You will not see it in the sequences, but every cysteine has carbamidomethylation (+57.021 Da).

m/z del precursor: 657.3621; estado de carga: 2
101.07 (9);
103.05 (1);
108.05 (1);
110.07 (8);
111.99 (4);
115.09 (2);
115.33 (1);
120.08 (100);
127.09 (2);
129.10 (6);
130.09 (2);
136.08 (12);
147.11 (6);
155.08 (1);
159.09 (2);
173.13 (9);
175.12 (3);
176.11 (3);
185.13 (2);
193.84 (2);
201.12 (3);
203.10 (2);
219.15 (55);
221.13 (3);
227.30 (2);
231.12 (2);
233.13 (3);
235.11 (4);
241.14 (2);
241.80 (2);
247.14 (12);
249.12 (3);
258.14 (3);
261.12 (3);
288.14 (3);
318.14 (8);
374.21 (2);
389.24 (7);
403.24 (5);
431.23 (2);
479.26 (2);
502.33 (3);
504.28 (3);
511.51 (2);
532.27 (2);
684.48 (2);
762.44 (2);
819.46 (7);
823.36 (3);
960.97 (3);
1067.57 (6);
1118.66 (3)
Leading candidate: FVFTGPYIIEK
Match confidence: confident, 99%
Also possible: none close
PTMs: none | Chemical formula: C66H96N12O16 | Calculated monoisotopic mass: 1312.7067 Da | Error: +2.2 ppm | Intensity explained: 73% | Backbone bonds with an ion: 6 of 10 | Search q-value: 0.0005 | Source protein: Oligopeptide-binding protein oppA (TPE_2006, S5ZVY6) | Location: 172-182 | Order not shown by the fragments: F1-V2, F3-T4, P6-Y7, I9-E10
Ion assignments:
147.11 y1
389.24 y3
502.33 y4
762.44 y6
819.46 y7
1067.57 y9
247.14 b2
129.10 y1-H2O
130.09 y1-NH3
258.14 y2-H2O
219.15 a2
127.09 internal-GP-CO
155.08 internal-GP
221.13 internal-FT-CO
233.13 internal-PY-CO
249.12 internal-FT
261.12 internal-PY
318.14 internal-GPY
431.23 internal-GPYI
120.08 imm F
136.08 imm Y

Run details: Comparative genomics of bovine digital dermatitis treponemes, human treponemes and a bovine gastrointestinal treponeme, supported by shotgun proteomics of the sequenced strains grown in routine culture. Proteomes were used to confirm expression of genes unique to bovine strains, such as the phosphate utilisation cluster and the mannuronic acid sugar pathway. Experimental condition: organism: Treponema pedis; material: cell pellet. Proteolytic enzyme: trypsin. For these measurements the instrument was Q Exactive.